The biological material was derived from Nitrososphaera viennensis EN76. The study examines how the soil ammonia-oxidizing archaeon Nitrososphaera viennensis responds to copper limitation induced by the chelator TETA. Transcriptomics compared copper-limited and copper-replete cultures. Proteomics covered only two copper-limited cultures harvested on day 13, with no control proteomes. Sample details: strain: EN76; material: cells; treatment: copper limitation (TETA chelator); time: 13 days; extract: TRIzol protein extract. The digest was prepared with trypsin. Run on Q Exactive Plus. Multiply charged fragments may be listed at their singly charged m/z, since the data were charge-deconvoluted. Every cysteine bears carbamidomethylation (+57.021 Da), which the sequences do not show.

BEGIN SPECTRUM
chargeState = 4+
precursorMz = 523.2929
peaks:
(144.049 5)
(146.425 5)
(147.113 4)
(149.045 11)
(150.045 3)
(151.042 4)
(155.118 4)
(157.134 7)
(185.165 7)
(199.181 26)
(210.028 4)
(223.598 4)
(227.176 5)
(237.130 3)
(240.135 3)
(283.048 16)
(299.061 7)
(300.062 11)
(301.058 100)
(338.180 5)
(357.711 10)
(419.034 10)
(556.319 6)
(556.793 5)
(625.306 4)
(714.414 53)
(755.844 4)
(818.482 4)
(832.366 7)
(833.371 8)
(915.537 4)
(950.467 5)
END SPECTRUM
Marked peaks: [(147.113, "y1"), (714.414, "y6"), (357.711, "y6^2"), (227.176, "b2"), (338.180, "b6-17^2"), (199.181, "a2")]
Sequences that fit:
1. ILNVDHLEIETVPNEKVK | about even, 60%
2. something else | about even, 40%
Measured neutral mass: 2089.142 Da